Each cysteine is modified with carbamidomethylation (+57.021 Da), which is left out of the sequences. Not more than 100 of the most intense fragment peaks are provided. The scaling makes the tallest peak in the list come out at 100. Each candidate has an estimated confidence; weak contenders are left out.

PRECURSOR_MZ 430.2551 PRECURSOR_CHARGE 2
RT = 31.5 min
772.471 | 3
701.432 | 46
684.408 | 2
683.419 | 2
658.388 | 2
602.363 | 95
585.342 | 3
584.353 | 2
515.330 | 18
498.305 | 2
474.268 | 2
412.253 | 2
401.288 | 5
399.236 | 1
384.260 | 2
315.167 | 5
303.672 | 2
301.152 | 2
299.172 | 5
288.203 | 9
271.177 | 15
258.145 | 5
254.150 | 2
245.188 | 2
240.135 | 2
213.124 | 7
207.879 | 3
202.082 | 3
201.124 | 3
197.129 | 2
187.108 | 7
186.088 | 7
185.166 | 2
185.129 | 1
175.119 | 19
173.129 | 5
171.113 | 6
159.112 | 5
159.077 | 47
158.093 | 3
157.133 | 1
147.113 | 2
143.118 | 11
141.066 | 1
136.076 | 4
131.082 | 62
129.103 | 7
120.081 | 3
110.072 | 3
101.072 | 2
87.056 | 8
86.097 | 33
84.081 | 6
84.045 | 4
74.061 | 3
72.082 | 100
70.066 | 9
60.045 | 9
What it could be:
  SAVSNLLR	0.99
Theoretical neutral mass: 858.4923 Da | Precursor mass error: +3.9 ppm | Share of listed intensity explained: 86% | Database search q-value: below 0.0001
Ions assigned: a1 = 60.045; imm V = 72.082; imm L/I = 86.097; imm N = 87.056; a2 = 131.082; b2-H2O = 141.066; internal AV-CO = 143.118; y1-NH3 = 158.093; b2 = 159.077; internal VS-CO = 159.112; internal AV = 171.113; y1 = 175.119; internal VS = 187.108; internal SN = 202.082; b3-H2O = 240.135; b3 = 258.145; y2-NH3 = 271.177; y2 = 288.203; internal VSN = 301.152; internal SNL = 315.167; y3-NH3 = 384.260; y3 = 401.288; y4-NH3 = 498.305; y4 = 515.330; y5-H2O = 584.353; y5-NH3 = 585.342; y5 = 602.363; y6-H2O = 683.419; y6-NH3 = 684.408; y6 = 701.432; y7 = 772.471

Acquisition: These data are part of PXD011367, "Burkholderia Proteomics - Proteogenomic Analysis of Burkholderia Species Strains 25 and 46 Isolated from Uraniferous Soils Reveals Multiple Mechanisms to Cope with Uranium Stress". This sample is of Burkholderia sp. H5.7(2011) origin. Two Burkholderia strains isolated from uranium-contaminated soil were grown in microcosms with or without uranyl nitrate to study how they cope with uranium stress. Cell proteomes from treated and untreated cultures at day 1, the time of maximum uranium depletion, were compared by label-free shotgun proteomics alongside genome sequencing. The sample: strain: SRS-46; genome: SAMN08567954; material: cells; treatment: untreated (no uranium); dose: 0 µM uranium; time: 1 day; medium: 4 M medium with 0.04% yeast extract. The peptides come from proteins digested with trypsin. The measurements were made on Q Exactive.